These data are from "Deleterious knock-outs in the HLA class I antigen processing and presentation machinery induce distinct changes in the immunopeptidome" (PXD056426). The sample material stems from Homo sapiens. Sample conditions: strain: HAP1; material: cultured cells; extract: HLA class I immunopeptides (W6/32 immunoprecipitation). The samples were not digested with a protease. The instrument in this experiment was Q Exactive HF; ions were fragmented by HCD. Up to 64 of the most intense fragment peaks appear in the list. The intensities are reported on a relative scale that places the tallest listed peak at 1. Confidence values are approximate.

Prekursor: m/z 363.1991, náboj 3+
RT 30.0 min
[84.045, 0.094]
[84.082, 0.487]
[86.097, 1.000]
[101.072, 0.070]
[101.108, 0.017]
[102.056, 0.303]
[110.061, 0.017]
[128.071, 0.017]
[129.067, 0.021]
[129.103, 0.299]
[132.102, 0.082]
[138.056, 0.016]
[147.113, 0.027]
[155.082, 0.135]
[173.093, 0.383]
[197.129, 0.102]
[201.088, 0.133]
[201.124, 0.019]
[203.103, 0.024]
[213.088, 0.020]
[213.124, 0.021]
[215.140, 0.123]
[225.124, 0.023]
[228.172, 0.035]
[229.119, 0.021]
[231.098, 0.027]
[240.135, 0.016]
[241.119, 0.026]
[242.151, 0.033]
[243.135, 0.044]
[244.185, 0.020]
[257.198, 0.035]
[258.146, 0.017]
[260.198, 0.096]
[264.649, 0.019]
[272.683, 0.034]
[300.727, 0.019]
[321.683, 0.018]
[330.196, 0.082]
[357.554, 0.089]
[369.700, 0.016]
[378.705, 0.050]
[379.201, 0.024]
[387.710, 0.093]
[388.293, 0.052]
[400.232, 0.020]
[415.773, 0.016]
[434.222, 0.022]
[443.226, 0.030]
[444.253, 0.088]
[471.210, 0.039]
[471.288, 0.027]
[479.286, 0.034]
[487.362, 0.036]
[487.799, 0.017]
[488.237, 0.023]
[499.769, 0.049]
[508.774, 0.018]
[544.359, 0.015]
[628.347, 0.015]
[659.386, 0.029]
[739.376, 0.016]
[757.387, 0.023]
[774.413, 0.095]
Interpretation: AEIDDRKQL [0.99]
Mods: none
Calculated monoisotopic mass: 1086.5669 Da
Error: +7.8 ppm
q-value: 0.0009
Protein match: Regulation of nuclear pre-mRNA domain-containing protein 1A (RPRD1A, Q96P16)
Location: 232-240
Species: Homo sapiens
Residues the ladder does not order: R6-Q8
Peak assignments:
86.097: imm(L/I)
84.082: imm(K-NH3)
173.093: a2
102.056: imm(E)
201.088: b2
774.413: y6
84.045: imm(E-H2O)
387.710: y6^2
444.253: y7^2
330.196: y5^2
132.102: y1
101.072: imm(Q)
378.705: y6-H2O^2
499.769: y8-H2O^2
243.135: y2-NH3
272.683: y4^2
242.151: y2-H2O
659.386: y5
379.201: y6-NH3^2
757.387: y6-NH3
229.119: internal ID
400.232: internal DRK
201.124: internal ID-CO
508.774: y8^2
321.683: y5-NH3^2
101.108: imm(K)
544.359: y4